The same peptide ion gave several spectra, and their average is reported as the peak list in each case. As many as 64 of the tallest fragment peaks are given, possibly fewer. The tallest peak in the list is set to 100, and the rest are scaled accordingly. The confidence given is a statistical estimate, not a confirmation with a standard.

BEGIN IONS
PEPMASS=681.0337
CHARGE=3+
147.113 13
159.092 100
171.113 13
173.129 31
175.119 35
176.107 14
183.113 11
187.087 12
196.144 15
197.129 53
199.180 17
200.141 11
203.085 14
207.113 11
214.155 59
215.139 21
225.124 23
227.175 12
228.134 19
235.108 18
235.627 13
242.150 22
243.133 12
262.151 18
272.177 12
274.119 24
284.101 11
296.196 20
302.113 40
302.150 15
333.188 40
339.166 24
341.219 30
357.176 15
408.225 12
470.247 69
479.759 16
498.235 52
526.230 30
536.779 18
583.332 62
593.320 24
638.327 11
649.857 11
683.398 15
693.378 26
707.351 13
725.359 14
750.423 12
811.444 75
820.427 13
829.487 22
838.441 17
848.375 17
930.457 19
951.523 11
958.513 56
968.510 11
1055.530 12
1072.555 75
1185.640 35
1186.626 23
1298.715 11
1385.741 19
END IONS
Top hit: QLDWLSLLNFEVLHASR
P(correct): 99%
Mods: none | Intensity explained: 70% | Bonds covered: 13 of 16 | Source protein: Uncharacterized protein YafS (yafS, P75672) | Taxon: Escherichia coli | Residues the ladder does not order: Q1-L2, W4-L5, E11-V12
What each peak is:
immonium W: 159.092
y1: 175.119
int. LL-CO: 199.180
int. LN-CO: 200.141
a2: 214.155
b2-NH3: 225.124
int. LL: 227.175
int. LN: 228.134
y4^2: 235.627
b2: 242.150
y2: 262.151
int. DW-CO: 274.119
int. DW: 302.113
y3: 333.188
b3-H2O: 339.166
int. LLN: 341.219
b3: 357.176
y4: 470.247
y8^2: 479.759
b4-NH3: 526.230
y9^2: 536.779
y5: 583.332
y10^2: 593.320
b5-H2O: 638.327
y11^2: 649.857
y12^2: 693.378
b6-H2O: 725.359
y7: 811.444
b7-H2O: 838.441
b8-H2O: 951.523
y8: 958.513
y9-NH3: 1055.530
y9: 1072.555
y10: 1185.640
y10 isotope: 1186.626
y11: 1298.715
y12: 1385.741

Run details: Organism(s): Escherichia coli. How were the ions fragmented? By HCD.